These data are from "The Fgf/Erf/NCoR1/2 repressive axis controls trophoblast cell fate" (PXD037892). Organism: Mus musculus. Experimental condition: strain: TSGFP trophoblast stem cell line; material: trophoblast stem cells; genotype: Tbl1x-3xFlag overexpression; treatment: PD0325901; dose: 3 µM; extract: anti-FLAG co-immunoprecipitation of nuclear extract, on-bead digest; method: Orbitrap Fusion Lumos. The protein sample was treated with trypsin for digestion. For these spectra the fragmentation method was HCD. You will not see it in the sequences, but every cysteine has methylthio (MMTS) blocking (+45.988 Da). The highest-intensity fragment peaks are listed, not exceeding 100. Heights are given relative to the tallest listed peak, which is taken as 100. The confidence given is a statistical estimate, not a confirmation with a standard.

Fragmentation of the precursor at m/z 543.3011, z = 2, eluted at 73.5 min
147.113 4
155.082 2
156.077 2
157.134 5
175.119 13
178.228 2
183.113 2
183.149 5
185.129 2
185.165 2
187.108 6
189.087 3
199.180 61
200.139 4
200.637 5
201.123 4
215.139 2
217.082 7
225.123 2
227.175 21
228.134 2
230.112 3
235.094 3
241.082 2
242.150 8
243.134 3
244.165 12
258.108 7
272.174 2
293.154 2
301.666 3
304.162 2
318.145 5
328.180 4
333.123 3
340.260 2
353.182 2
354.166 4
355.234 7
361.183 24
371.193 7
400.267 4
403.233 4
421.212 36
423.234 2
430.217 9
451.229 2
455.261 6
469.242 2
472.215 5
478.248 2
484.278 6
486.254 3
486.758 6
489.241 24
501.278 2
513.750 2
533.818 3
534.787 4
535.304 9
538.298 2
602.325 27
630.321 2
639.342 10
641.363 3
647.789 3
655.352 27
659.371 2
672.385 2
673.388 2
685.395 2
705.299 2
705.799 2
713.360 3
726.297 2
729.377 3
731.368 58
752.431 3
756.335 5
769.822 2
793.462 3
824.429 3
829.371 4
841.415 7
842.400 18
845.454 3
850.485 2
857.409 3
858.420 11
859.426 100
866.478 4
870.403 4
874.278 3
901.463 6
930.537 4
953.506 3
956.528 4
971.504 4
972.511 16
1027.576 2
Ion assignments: y1 (175.119); a2 (199.180); internal EL-CO (215.139); internal EL-H2O (225.123); b2 (227.175); internal QE-CO (230.112); internal LQ (242.150); internal EL (243.134); internal QE (258.108); y5-NH3(2+) (293.154); y5(2+) (301.666); y2 (304.162); internal LQE-H2O (353.182); b3 (355.234); y3 (361.183); internal LQE (371.193); y7-H2O(2+) (421.212); y7(2+) (430.217); y4-NH3 (472.215); y8-NH3(2+) (478.248); b4 (484.278); y8(2+) (486.758); y4 (489.241); prec-NH3(2+) (534.787); y5 (602.325); y6-H2O (713.360); y6 (731.368); y7-H2O (841.415); y7-NH3 (842.400); y7 (859.426); y8 (972.511)
Shortlist:
1) LLQELQGER - confident
Elemental formula: C46H80N14O16
Precursor mass error: -0.0 ppm
Explained intensity: 64%
Cleavages seen: 8 of 8
Observed mass: 1084.588 Da
Residues whose order the peaks leave open: none